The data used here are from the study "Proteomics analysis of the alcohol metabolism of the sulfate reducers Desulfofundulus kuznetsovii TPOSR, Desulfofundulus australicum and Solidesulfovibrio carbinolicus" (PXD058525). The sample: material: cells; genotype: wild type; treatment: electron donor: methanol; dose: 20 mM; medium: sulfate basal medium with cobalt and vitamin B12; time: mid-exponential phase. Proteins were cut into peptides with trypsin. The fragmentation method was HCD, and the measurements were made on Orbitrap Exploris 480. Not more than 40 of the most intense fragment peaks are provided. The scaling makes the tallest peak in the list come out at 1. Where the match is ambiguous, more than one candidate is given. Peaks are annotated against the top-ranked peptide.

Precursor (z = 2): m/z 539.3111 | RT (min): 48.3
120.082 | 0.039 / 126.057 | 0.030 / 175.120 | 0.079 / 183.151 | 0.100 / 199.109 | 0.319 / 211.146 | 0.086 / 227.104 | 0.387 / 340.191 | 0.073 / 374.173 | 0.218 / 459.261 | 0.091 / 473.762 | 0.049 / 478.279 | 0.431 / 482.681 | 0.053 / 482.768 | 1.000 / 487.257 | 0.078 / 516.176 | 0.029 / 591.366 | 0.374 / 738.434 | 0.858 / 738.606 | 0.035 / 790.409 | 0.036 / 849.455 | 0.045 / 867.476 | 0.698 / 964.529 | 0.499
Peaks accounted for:
120.08: immonium F
175.12: y1
183.15: a2
199.11: internal-PE-CO
211.15: b2
227.10: internal-PE
340.19: b3
374.17: internal-PEF
459.26: a4
473.76: y8-H2O++
478.28: y4
482.77: y8++
487.26: b4
591.37: y5
738.43: y6
867.48: y7
964.53: y8
Putative peptide: IPEFLGFVR
Assignment confidence: confident
Other possibilities: none
Modifications: none | Formula: C53H80N12O12 | Share of listed intensity explained: 96% | Bond coverage: 6 of 8 | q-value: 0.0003 | Precursor neutral mass: 1076.608 Da | Peptide ends: one end was not made by the enzyme